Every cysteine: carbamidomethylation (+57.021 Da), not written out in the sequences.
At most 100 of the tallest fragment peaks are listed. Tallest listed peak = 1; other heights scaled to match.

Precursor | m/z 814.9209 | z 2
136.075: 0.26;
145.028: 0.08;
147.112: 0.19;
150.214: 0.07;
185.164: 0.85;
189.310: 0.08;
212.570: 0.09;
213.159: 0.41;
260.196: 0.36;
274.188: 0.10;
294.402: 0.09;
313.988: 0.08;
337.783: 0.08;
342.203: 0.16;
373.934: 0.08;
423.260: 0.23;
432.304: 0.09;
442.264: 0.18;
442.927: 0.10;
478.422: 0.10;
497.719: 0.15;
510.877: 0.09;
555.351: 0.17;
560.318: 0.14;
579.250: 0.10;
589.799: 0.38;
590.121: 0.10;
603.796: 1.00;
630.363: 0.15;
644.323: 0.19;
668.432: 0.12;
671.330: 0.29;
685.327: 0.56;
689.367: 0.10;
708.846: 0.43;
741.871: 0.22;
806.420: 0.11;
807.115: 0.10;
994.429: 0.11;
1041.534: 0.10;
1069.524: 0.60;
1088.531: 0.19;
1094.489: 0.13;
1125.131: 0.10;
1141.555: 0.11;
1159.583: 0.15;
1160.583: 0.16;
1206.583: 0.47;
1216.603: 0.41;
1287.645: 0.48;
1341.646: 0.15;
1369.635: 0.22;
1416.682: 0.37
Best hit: LVEAGAGGREEHYLK
Assignment confidence: 99%
Mods: none
Calculated monoisotopic mass: 1627.8318 Da
Bond coverage: 9 of 14
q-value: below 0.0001
From protein: Cytochrome c assembly protein (Fjoh_2951, A5FFP0)
Protein's organism: Flavobacterium johnsoniae
Residues whose order the peaks leave open: L1-V2, A6-E10
Ion assignments: 147.112 -> y1, 260.196 -> y2, 423.260 -> y3, 560.318 -> y4, 689.367 -> y5, 1159.583 -> y10, 1216.603 -> y11, 1287.645 -> y12, 644.323 -> y12^2, 1416.682 -> y13, 708.846 -> y13^2, 213.159 -> b2, 342.203 -> b3, 1069.524 -> b11, 1206.583 -> b12, 603.796 -> b12^2, 1369.635 -> b13, 685.327 -> b13^2, 741.871 -> b14^2, 185.164 -> a2, 1041.534 -> a11, 1341.646 -> a13, 136.075 -> imm. Y, 1160.583 -> y10 iso1

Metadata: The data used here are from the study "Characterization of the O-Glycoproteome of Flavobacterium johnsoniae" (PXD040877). In terms of species, the sample is from Flavobacterium johnsoniae UW101. Sample details: strain: UW101; extract: SDS-PAGE gel bands, trypsin digest. The proteins were cleaved with trypsin. The instrument in this experiment was Orbitrap Fusion Lumos.